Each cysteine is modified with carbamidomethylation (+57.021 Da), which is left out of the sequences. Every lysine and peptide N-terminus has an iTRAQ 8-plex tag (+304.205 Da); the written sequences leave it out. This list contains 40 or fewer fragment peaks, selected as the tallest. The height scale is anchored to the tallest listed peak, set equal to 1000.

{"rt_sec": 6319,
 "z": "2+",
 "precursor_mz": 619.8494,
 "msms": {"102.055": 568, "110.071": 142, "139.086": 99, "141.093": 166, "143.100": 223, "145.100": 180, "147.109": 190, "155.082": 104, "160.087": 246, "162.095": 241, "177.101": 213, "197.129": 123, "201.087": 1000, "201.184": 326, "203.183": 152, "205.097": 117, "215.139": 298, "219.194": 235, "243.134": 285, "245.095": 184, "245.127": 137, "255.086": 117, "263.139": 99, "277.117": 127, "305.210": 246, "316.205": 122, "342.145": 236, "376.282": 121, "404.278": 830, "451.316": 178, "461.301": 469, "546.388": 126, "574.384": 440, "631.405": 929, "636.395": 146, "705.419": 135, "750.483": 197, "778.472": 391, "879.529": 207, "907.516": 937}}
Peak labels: y2-H2O at 201.087, b6 at 907.516, b4 at 631.405, b1 at 404.278, E immonium at 102.055, b2 at 461.301, b3 at 574.384, b5 at 778.472, int. EL-CO at 215.139, int. EL at 243.134, whole tag at 305.210, int. GF-CO at 177.101, a5 at 750.483, int. FE at 277.117, a3 at 546.388, a1 at 376.282, int. GF at 205.097
Call: VGLGFELEA (high, 98%)
Monoisotopic mass: 1237.6861 Da
Precursor error: -1.5 ppm
Intensity explained: 65%
Bonds covered: 6 of 8
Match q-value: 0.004
Source protein: Non-selective voltage-gated ion channel VDAC3 (VDAC3, Q9Y277)
Species: Homo sapiens
Measured neutral mass: 1237.684 Da

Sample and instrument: The sample was obtained from Homo sapiens. Conditions of this sample: material: uterosacral ligament connective tissue. Enzymatic digestion was performed using trypsin. Note that the instrument was Q Exactive.